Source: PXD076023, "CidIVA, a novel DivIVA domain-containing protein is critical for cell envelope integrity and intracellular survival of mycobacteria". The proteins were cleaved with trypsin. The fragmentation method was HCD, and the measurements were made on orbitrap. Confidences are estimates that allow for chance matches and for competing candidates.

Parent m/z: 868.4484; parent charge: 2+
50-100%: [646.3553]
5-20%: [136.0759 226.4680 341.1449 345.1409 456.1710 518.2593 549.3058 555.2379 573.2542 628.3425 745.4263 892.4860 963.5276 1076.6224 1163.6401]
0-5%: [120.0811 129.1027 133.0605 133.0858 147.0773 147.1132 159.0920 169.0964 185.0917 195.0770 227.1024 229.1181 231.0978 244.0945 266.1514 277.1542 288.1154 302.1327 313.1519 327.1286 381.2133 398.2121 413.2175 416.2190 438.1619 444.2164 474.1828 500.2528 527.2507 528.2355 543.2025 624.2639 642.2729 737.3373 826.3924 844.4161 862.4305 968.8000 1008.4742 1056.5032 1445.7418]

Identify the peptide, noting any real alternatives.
{"ETGADVSIAFVPPAFSK": 0.99}

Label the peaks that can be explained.
147.1132: y1 +K
381.2133: y3 +FS
549.3058: y5 +PA
646.3553: y6 +P
745.4263: y7 +V
892.4860: y8 +F
963.5276: y9 +A
1076.6224: y10 +I
1163.6401: y11 +S
231.0978: b2 +ET
288.1154: b3 +G
474.1828: b5 +AD
573.2542: b6 +V
844.4161: b9 +SIA
129.1027: y1-H2O
628.3425: y6-H2O
341.1449: b4-H2O
456.1710: b5-H2O
555.2379: b6-H2O
642.2729: b7-H2O
826.3924: b9-H2O
169.0964: internal PA
244.0945: internal GAD
266.1514: internal PPA
302.1327: internal DVS
345.1409: internal TGAD
413.2175: internal PPAF
500.2528: internal PPAFS
120.0811: immonium F

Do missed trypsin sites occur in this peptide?
None.

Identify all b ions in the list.
b2, b3, b5, b6 and b9.

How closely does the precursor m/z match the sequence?
Compared with the calculated m/z (868.4487), the error amounts to -0.3 ppm.